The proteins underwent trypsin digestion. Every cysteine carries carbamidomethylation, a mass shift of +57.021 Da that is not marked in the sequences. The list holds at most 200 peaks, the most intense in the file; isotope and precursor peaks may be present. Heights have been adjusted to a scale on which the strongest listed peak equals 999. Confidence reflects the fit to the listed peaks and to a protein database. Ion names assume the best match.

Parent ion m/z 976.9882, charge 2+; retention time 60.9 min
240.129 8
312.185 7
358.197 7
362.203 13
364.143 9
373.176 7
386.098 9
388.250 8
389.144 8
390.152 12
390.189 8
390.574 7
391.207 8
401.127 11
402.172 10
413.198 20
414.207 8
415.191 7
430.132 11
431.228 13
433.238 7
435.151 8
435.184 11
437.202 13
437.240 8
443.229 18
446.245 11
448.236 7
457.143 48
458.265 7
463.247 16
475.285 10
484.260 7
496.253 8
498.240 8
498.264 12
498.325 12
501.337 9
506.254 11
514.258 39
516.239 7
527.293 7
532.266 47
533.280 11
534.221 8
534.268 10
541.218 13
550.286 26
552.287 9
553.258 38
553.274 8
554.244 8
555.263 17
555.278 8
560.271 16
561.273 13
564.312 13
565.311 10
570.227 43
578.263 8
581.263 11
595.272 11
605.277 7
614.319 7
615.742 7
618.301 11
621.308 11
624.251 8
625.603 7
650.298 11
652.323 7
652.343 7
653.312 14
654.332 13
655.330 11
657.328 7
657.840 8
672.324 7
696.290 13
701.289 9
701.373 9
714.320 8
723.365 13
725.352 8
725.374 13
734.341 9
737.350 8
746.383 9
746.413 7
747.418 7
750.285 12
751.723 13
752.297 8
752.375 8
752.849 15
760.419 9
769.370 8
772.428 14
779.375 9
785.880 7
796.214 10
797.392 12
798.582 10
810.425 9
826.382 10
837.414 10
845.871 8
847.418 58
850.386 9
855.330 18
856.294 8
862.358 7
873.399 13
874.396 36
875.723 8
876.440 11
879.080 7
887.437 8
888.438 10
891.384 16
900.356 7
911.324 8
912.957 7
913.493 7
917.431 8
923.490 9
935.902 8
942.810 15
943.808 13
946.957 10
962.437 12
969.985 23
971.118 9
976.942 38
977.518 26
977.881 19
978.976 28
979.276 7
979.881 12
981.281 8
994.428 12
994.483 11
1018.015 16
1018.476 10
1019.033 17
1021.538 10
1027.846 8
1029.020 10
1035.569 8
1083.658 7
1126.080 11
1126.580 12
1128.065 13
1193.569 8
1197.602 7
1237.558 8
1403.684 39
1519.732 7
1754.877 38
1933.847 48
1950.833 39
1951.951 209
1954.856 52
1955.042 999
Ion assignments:
| m/z | ion |
|---|---|
| 564.312 | y4 |
| 847.418 | y7 +PDA |
| 994.483 | y8 +M[Oxidation] |
| 1193.569 | y10 +AQ |
| 1403.684 | y12 +PI |
| 362.203 | b3 +FIT |
| 463.247 | b4 +T |
| 550.286 | b5 +S |
| 760.419 | b7 +PI |
| 553.258 | y9-NH3 2+ |
| 737.350 | y13-NH3 2+ |
| 532.266 | b5-H2O |
Suggested sequence: FITTSPIAQM[Oxidation]PDAEFIR (confidence 90%)
Calculated monoisotopic mass: 1951.9713 Da
Share of listed intensity explained: 9%
Backbone bonds with an ion: 7 of 16
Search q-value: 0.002
Observed mass: 1951.962 Da
Residues the ladder does not order: F1-T3, P6-I7, A8-Q9, P11-A13, E14-R17